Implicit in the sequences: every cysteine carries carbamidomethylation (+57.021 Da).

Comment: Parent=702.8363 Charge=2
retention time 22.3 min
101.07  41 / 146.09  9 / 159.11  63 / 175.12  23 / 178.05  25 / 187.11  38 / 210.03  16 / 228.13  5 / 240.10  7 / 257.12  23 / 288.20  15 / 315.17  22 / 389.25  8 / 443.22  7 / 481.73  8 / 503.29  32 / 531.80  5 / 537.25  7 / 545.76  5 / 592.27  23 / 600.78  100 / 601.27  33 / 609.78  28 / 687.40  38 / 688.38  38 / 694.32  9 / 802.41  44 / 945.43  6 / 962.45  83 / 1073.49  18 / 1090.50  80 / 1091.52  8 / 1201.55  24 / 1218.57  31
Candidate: SVQQCNGQNTLR
How sure: confident, 99%
Could also be: none found
Mods: only the fixed ones
Molecular formula: C54H93N21O21S
Calculated mass: 1403.6576 Da
Protein match: Zinc finger protein 614 (ZNF614, Q8N883)
Residues: 100-111
Order not fixed by the main ion series: S1-V2, G7-Q8
Peak annotations:
101.07  41 [imm(Q)] / 146.09  9 [?] / 159.11  63 [a2] / 175.12  23 [y1] / 178.05  25 [?] / 187.11  38 [b2] / 210.03  16 [?] / 228.13  5 [int VQ] / 240.10  7 [?] / 257.12  23 [int QQ] / 288.20  15 [y2] / 315.17  22 [b3] / 389.25  8 [y3] / 443.22  7 [b4] / 481.73  8 [y8²⁺] / 503.29  32 [y4] / 531.80  5 [?] / 537.25  7 [y9-NH3²⁺] / 545.76  5 [y9²⁺] / 592.27  23 [?] / 600.78  100 [y10-H2O²⁺] / 601.27  33 [y10-NH3²⁺] / 609.78  28 [y10²⁺] / 687.40  38 [?] / 688.38  38 [y6] / 694.32  9 [parent-NH3²⁺] / 802.41  44 [y7] / 945.43  6 [y8-NH3] / 962.45  83 [y8] / 1073.49  18 [?] / 1090.50  80 [y9] / 1091.52  8 [?] / 1201.55  24 [y10-NH3] / 1218.57  31 [y10]

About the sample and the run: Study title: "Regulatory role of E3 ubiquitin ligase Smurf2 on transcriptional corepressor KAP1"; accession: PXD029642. The sample was obtained from Homo sapiens. Experimental condition: strain: HEK293T; material: cells; genotype: FLAG-KAP1 overexpression. Protease used: trypsin. Instrument used: Q Exactive. Fragmentation used: HCD.